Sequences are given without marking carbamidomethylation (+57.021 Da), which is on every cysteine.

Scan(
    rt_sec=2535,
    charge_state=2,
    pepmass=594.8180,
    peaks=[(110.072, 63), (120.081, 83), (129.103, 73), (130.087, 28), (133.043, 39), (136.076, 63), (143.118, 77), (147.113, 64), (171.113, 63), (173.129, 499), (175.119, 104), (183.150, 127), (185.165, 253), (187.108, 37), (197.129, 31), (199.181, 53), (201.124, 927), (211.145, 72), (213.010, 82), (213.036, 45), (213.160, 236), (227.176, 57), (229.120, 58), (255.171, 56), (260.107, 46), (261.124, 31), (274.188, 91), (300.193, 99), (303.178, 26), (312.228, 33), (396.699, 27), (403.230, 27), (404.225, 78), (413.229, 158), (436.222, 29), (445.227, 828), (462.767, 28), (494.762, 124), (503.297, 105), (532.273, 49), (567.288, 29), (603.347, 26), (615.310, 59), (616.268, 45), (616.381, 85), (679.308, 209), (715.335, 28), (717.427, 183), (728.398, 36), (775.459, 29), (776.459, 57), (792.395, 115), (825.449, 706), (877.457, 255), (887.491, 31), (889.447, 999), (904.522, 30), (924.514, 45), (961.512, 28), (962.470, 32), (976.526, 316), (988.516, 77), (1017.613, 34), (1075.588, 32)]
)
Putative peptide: SLVPLM[Oxidation]EEVR [99%]
Modified residues: oxidation on M6
Elemental formula: C51H89N13O17S
Calculated mass: 1187.6220 Da
Backbone bonds with an ion: 8 of 9
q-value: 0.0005
Protein: Agmatinase, mitochondrial (agmat, Q08C97)
Taxon: Danio rerio
Precursor neutral mass: 1187.621 Da
Peak annotations:
m/z 173.13: a2+
m/z 175.12: y1+
m/z 183.15: int. PL-CO
m/z 197.13: int. VP
m/z 201.12: b2+
m/z 211.15: int. PL
m/z 229.12: int. EV
m/z 274.19: y2+
m/z 300.19: b3+
m/z 396.70: y6++
m/z 403.23: y3+
m/z 413.23: y7-CH4SO++
m/z 436.22: y7-H2O++
m/z 445.23: y7++
m/z 494.76: y8++
m/z 532.27: y4+
m/z 615.31: y5-CH4SO+
m/z 616.27: int. PLM[Oxidation]EE
m/z 679.31: y5+
m/z 715.34: int. PLM[Oxidation]EEV
m/z 728.40: y6-CH4SO+
m/z 792.40: y6+
m/z 825.45: y7-CH4SO+
m/z 889.45: y7+
m/z 924.51: y8-CH4SO+
m/z 988.52: y8+
Likely co-fragmented peptide: IVVCTLVTAGR (2+, m/z 594.84): b2+ 213.16, y3+ 303.18, b3+ 312.23, y4+ 404.23, y5+ 503.30, y6+ 616.38, y7+ 717.43, y8+ 877.46, y9+ 976.53, y10+ 1075.59

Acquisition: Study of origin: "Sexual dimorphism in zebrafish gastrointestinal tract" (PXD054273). Species sampled: Danio rerio. Conditions of this sample: material: gastrointestinal tract. Protease: trypsin. Fragmentation was carried out by HCD, with Q Exactive HF as the instrument.